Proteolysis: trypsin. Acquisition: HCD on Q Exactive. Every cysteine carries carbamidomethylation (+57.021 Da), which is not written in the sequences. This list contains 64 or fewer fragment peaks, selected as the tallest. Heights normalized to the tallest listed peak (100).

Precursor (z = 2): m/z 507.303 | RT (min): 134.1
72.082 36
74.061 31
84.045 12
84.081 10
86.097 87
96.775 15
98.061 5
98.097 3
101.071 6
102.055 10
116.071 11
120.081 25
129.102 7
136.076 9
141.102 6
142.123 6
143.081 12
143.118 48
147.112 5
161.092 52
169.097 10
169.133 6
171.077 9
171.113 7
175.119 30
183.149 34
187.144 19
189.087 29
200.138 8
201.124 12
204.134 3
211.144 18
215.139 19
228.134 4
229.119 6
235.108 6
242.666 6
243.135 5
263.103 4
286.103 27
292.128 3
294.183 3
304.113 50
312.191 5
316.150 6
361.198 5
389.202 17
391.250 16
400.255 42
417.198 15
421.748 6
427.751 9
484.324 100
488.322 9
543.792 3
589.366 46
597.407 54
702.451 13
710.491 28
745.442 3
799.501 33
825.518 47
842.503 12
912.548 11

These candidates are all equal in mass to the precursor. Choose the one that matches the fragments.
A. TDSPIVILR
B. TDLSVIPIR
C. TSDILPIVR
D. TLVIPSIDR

Candidate C.

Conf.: firm, 99%
Peak identities: y4 484.324 | Imm-L/I 86.097 | y5 597.407 | a2 161.092 | b3 304.113 | y7 825.518 | Imm-V 72.082 | int(LP-CO) 183.149 | a1 74.061 | y1 175.119 | b2 189.087 | y6 710.491 | b3-H2O 286.103 | int(LP) 211.144 | a4 389.202 | b4 417.198 | int(DI-CO) 201.124 | y8 912.548 | b2-H2O 171.077 | int(DI) 229.119 | y4++ 242.666 | int(SDI) 316.150
Likely also present: LTPLTTIVR [z=2] - b2 215.139 | b3 312.191 | y4 488.322 | y5 589.366 | y6 702.451 | y7 799.501